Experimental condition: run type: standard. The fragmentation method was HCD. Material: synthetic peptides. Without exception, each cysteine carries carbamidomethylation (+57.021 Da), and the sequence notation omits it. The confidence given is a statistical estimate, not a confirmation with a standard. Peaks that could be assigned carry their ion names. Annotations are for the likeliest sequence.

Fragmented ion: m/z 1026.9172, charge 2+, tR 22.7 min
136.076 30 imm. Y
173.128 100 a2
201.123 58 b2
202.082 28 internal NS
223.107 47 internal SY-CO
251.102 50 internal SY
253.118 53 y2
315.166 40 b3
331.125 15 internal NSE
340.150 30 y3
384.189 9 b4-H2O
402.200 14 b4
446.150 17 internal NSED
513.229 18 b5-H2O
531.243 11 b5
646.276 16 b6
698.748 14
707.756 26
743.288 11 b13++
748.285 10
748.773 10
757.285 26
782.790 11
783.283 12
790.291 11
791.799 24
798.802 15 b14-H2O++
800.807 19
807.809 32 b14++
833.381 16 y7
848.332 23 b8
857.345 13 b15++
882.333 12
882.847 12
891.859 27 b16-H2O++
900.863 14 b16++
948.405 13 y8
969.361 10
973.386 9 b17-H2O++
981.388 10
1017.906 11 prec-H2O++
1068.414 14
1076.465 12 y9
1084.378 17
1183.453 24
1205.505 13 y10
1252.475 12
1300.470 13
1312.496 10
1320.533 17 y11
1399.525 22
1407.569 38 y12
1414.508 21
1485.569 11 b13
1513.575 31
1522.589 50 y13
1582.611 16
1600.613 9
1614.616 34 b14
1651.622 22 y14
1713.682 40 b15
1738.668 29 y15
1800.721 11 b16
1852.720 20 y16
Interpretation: TVNSEDSDEQDHQEVSYA
Confidence: 0.99
Precursor error: +0.3 ppm
Cleavages seen: 14 of 17
Measured neutral mass: 2051.820 Da